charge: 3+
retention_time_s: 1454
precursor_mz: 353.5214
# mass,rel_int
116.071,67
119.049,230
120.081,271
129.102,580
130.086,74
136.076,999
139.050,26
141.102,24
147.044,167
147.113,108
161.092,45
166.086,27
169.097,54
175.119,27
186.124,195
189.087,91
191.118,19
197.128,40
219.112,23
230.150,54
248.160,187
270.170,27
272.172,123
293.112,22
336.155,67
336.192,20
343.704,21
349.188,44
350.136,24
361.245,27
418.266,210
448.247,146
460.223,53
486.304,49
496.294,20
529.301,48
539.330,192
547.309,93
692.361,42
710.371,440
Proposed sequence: YGKYEGLTK (99%)
PTMs: none; Formula: C49H75N11O15; Precursor error: -1.9 ppm; Species: Homo sapiens; Measured neutral mass: 1057.542 Da; Residues whose order the peaks leave open: G2-K3
Peaks accounted for: 116.071: y2-NH3^2, 129.102: y1-H2O, 130.086: y1-NH3, 136.076: immonium Y, 147.113: y1, 186.124: int. GK, 230.150: y2-H2O, 248.160: y2, 293.112: int. YE, 349.188: b3, 350.136: int. YEG, 361.245: y3, 418.266: y4, 448.247: y8^2, 529.301: y5-H2O, 547.309: y5, 692.361: y6-H2O, 710.371: y6

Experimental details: Derived from Homo sapiens. Note that fragmentation was by HCD.